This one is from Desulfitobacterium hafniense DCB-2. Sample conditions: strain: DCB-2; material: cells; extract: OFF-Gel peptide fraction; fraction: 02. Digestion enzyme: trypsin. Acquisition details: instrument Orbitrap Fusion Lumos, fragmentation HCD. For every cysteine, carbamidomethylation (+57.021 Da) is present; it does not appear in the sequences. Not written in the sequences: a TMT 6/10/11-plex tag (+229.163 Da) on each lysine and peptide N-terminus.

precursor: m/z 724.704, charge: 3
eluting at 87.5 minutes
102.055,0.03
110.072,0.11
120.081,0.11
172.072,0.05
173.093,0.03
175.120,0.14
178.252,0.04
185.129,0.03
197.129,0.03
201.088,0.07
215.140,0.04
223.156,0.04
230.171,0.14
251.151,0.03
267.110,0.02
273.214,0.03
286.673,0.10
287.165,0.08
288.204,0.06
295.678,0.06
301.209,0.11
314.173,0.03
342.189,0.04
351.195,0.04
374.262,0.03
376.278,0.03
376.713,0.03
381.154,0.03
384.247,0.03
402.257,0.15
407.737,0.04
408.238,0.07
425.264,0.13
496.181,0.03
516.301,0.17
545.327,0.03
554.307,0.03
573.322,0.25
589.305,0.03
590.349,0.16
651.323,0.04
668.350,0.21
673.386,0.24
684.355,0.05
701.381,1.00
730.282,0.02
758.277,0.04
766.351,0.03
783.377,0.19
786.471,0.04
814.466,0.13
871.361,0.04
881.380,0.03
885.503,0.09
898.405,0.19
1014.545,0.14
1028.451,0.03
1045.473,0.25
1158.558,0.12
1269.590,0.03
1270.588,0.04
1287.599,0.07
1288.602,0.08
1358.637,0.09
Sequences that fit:
  ATNGQIAELFDDNEHIR 99%
Elemental formula: C90[13C]4H147N26[15N]O32
Taxon: Desulfitobacterium hafniense
Neutral mass: 2171.090 Da
Specificity: one end was not made by the enzyme
Residues the ladder does not order: none
Fragment ions: 102.06 is immonium E | 110.07 is immonium H | 120.08 is immonium F | 172.07 is internal-NG | 173.09 is internal-AE-CO | 175.12 is y1 | 185.13 is internal-IA | 201.09 is internal-AE | 223.16 is internal-HI-CO | 230.17 is tag ion | 251.15 is internal-HI | 267.11 is internal-EH | 273.21 is a1 | 288.20 is y2 | 301.21 is b1 | 314.17 is internal-IAE | 374.26 is a2 | 381.15 is internal-NEH | 384.25 is b2-H2O | 402.26 is b2 | 408.24 is y3-NH3 | 425.26 is y3 | 496.18 is internal-DNEH | 516.30 is b3 | 545.33 is a4 | 554.31 is y4 | 573.32 is b4 | 651.32 is y5-NH3 | 668.35 is y5 | 673.39 is a5 | 684.36 is b5-NH3 | 701.38 is b5 | 766.35 is y6-NH3 | 783.38 is y6 | 786.47 is a6 | 814.47 is b6 | 881.38 is y7-NH3 | 885.50 is b7 | 898.41 is y7 | 1014.55 is b8 | 1028.45 is y8-NH3 | 1045.47 is y8 | 1158.56 is y9 | 1269.59 is y10-H2O | 1270.59 is y10-H2O+i | 1287.60 is y10 | 1288.60 is y10+i | 1358.64 is y11